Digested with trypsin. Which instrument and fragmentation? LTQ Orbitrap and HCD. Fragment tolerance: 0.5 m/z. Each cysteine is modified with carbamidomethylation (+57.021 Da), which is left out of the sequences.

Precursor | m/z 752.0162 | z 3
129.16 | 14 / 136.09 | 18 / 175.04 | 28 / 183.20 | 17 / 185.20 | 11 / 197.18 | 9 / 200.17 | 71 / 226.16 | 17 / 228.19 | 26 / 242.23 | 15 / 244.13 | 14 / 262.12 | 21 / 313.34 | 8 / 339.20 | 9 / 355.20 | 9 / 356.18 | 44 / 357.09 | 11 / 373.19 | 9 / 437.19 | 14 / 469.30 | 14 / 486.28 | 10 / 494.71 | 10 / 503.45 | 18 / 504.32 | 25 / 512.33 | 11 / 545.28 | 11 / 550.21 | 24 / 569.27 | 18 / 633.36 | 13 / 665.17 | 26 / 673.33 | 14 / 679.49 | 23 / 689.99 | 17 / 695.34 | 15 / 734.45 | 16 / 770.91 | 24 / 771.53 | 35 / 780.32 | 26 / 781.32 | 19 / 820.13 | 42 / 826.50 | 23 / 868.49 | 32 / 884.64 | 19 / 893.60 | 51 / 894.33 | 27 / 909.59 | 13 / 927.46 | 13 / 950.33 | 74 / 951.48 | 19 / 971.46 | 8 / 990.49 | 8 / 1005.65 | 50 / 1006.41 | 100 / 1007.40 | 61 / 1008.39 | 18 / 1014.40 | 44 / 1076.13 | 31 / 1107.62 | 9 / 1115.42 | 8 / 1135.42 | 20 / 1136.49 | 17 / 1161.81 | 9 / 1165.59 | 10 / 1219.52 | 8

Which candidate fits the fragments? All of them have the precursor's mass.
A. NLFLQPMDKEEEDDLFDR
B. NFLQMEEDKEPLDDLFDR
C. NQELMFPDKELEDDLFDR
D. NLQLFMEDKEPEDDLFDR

D, NLQLFMEDKEPEDDLFDR. Matched b and y ion counts: 11 for A, 12 for B, 9 for C and 18 for D.

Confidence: 99%
Fragment assignments:
* 1006.41 = y8
* 950.33 = y15^2+
* 200.17 = a2
* 1007.40 = y8 isotope
* 893.60 = y14^2+
* 356.18 = b3
* 1014.40 = y16^2+
* 820.13 = y13^2+
* 175.04 = y1
* 780.32 = y6
* 665.17 = y5
* 228.19 = b2
* 550.21 = y4
* 1135.42 = y9
* 1136.49 = y9 isotope
* 689.99 = y11^2+
* 673.33 = b11^2+
* 469.30 = b4
* 437.19 = y3
* 909.59 = b15^2+
* 357.09 = b3 isotope